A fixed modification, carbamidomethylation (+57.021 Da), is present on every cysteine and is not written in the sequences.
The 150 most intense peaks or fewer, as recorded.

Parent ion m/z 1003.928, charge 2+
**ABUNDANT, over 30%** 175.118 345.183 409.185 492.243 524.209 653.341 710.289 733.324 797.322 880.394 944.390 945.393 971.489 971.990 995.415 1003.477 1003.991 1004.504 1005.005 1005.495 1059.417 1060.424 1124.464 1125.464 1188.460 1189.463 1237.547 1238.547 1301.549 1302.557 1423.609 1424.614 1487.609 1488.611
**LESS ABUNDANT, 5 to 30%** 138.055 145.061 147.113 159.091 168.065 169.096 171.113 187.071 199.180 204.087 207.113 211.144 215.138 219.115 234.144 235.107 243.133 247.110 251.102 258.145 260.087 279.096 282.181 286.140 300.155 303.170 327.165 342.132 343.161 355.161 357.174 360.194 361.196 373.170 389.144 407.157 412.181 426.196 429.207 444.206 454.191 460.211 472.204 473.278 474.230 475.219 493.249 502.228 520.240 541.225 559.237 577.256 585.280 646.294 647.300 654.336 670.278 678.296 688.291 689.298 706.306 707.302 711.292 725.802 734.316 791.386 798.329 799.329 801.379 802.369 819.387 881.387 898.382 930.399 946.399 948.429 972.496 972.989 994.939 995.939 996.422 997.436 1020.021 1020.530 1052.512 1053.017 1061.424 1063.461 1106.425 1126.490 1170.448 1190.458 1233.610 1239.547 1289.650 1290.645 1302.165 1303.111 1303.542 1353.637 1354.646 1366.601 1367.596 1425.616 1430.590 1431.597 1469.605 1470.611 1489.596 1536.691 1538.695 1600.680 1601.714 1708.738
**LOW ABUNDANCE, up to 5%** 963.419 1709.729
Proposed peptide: FSN(deam)GLGEIEDFSWDSM(ox)R (almost certain)
Elemental formula: C87H123N21O32S
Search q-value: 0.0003
Protein: Uncharacterized protein (A0A7M7TCF4)
Location: 295-311
Protein's organism: Nasonia vitripennis
Measured neutral mass: 2005.841 Da
Order not fixed by the main ion series: F1-S2, N3-G4, S15-M16
Marked peaks:
ion	m/z
W immonium	159.091
GL internal	171.113
y1	175.118
GE internal	187.071
a2	207.113
EI-28 internal	215.138
b2	235.107
EI internal	243.133
SN(deam)G internal	260.087
N(deam)GL internal	286.140
LGE internal	300.155
N(deam)GLG internal	343.161
GLGE internal	357.174
SN(deam)GL internal	373.170
b4-18	389.144
b4	407.157
y3	409.185
y4-64	460.211
a5	492.243
a5 isotope	493.249
b5-18	502.228
b5	520.240
y4	524.209
b6	577.256
y5-64	646.294
y5-64 isotope	647.300
b7-18	688.291
b7-18 isotope	689.298
b7	706.306
y5	710.289
y5 isotope	711.292
y6-64	733.324
a8	791.386
y6	797.322
y6 isotope	798.329
y6 2nd isotope	799.329
b8-18	801.379
b8	819.387
y7-64	880.394
y7	944.390
y7 isotope	945.393
y7 2nd isotope	946.399
b9	948.429
precursor-17^2	995.415
y8	1059.417
y8 isotope	1060.424
y8 2nd isotope	1061.424
b10	1063.461
y9-64	1124.464
y9-64 isotope	1125.464
y9-18	1170.448
y9	1188.460
y9 isotope	1189.463
y9 2nd isotope	1190.458
y10-64	1237.547
y10-64 isotope	1238.547
y10-64 2nd isotope	1239.547
y10	1301.549
y10 isotope	1302.557
y12-64	1423.609
y12-64 isotope	1424.614
y12-64 2nd isotope	1425.616
y11	1430.590
y11 isotope	1431.597
y12-18	1469.605
y12	1487.609
y12 isotope	1488.611
y13-64	1536.691
y13	1600.680
y15-64	1708.738
y15-64 isotope	1709.729

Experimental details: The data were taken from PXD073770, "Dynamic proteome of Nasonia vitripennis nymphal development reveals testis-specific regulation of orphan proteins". The sample was prepared from Nasonia vitripennis. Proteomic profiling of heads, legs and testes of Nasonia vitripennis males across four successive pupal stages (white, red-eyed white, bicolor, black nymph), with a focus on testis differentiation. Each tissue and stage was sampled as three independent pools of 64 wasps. The protease used was trypsin. For these measurements the instrument was Q Exactive HF.